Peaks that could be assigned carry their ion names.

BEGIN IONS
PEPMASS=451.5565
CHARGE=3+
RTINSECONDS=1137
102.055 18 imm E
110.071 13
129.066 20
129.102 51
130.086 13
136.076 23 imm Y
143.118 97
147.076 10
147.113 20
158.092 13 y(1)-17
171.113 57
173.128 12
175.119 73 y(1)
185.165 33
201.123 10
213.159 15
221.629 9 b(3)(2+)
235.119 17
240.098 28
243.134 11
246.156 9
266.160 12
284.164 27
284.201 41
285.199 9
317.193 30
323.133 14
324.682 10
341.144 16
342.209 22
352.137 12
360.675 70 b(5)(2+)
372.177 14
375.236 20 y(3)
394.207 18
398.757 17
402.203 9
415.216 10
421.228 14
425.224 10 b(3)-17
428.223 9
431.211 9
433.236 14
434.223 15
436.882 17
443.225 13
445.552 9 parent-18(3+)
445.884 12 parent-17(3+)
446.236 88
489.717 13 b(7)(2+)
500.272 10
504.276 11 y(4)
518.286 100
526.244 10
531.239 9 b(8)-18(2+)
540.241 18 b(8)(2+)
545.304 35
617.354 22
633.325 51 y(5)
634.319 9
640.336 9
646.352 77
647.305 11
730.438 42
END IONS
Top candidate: RREYDEETVR
Confidence in the match: confident, 99%
Other candidates: none
Order taken from the database: R1-E3, Y4-D5
Looks chimeric with: AVLVPHHK (2+, m/z 450.77): y(1) 147.11, b(2) 171.11, y(3) 421.23, y(4) 518.29, y(5) 617.35, y(6) 730.44

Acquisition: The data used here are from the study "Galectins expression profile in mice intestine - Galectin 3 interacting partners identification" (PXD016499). Material from Mus musculus was analysed. Proteins were proteolysed with trypsin. Spectra were acquired by HCD fragmentation.